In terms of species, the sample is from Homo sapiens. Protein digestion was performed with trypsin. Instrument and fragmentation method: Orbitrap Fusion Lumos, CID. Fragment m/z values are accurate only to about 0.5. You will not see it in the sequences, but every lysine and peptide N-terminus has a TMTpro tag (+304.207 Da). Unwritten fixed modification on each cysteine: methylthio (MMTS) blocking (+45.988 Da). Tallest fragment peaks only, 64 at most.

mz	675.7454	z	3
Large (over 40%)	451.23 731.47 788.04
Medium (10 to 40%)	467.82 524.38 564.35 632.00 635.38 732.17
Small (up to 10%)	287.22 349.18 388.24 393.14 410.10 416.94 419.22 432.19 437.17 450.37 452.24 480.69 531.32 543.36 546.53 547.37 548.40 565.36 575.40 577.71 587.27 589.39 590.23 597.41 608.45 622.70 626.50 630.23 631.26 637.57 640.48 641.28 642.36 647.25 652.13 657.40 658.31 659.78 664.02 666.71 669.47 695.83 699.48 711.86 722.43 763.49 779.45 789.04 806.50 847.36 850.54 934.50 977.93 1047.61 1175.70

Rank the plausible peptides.
STSLLGALQSQAIK [99%]

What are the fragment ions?
451.23 [y1], 564.35 [y2], 635.38 [y3], 763.49 [y4], 850.54 [y5], 806.50 [b5], 934.50 [b7], 467.82 [b7++], 1047.61 [b8], 524.38 [b8++], 1175.70 [b9], 632.00 [b10++], 695.83 [b11++], 731.47 [b12++], 788.04 [b13++], 547.37 [y2-NH3], 452.24 [y1 13C], 565.36 [y2 13C]